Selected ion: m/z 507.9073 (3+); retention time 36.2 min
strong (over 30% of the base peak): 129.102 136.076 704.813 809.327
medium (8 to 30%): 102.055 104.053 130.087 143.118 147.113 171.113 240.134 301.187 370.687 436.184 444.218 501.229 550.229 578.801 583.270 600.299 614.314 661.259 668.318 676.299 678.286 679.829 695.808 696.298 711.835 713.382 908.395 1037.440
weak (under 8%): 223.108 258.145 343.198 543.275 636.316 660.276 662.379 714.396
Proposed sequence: LGGEKEVMQNC(+57.02)EK
Probability: 99%
Alternatives: none
PTMs: carbamidomethylation on C11; Formula: C61H104N18O23S2; Theoretical neutral mass: 1520.6963 Da; Error: +2.5 ppm; Explained intensity: 73%; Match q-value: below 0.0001; Precursor neutral mass: 1520.700 Da; Order taken from the database: G3-E4, C11-E12
Peak annotations: 704.81 = y(12)++; 129.10 = y(1)-H2O; 809.33 = y(6); 1037.44 = y(8); 678.29 = y(5); 713.38 = b(7); 147.11 = y(1); 550.23 = y(4); 908.40 = y(7); 104.05 = immonium M; 676.30 = y(11)++; 661.26 = y(5)-NH3; 102.06 = immonium E; 583.27 = y(9)++; 171.11 = b(2); 696.30 = y(12)-NH3++; 614.31 = b(6); 130.09 = y(1)-NH3; 143.12 = a(2); 436.18 = y(3); 695.81 = y(12)-H2O++; 660.28 = y(5)-H2O; 258.15 = y(2)-H2O

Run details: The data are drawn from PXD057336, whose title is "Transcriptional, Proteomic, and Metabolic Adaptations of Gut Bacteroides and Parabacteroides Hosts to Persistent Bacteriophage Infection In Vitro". Proteins were proteolysed with trypsin. The mass spectrometer used was Orbitrap Exploris 480, with HCD as the fragmentation method.